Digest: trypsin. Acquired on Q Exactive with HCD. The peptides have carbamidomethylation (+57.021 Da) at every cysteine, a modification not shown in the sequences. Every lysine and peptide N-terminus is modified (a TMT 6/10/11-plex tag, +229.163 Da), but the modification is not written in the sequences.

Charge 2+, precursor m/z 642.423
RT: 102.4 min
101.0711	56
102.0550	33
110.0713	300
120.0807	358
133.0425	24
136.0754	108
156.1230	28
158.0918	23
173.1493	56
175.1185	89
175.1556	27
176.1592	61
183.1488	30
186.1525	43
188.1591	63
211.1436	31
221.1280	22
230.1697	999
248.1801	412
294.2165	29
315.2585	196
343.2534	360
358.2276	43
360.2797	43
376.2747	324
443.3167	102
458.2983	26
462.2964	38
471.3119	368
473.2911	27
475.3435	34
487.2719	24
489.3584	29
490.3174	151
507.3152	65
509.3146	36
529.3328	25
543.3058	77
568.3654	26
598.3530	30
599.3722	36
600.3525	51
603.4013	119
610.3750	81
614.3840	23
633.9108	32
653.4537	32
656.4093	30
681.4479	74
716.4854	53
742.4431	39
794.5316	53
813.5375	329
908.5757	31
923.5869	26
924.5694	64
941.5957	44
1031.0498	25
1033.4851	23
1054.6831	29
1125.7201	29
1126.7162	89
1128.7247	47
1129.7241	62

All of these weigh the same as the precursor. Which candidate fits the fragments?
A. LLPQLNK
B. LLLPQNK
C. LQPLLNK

Choice C, LQPLLNK.

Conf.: very strong, 99%
Matched peaks:
immonium Q 101.0711
cleaved tag 230.1697
a1+ 315.2585
b1+ 343.2534
y1+ 376.2747
a2+ 443.3167
b2+ 471.3119
y2-NH3+ 473.2911
y2+ 490.3174
b3+ 568.3654
y3+ 603.4013
precursor-NH3++ 633.9108
a4+ 653.4537
b4+ 681.4479
y4+ 716.4854
b5+ 794.5316
y5+ 813.5375
b6+ 908.5757
y6-NH3+ 924.5694
y6+ 941.5957